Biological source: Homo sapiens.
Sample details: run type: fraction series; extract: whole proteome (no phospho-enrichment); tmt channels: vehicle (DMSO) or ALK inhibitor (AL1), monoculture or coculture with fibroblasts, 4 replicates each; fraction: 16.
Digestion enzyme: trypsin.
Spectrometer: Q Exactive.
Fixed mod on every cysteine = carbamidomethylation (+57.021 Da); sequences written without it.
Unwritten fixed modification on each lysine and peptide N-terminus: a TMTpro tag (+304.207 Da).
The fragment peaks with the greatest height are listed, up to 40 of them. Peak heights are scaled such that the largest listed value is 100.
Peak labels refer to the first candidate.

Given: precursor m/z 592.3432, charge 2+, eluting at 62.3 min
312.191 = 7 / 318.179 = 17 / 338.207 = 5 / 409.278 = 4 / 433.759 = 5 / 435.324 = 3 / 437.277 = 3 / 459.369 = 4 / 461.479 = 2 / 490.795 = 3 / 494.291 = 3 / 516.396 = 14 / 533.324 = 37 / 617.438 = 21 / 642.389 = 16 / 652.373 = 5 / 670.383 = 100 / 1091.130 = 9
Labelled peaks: 318.18 is y2; 433.76 is b5++; 533.32 is b2; 642.39 is a3; 652.37 is b3-H2O; 670.38 is b3
Proposed peptides:
  LDHPVLW | 60%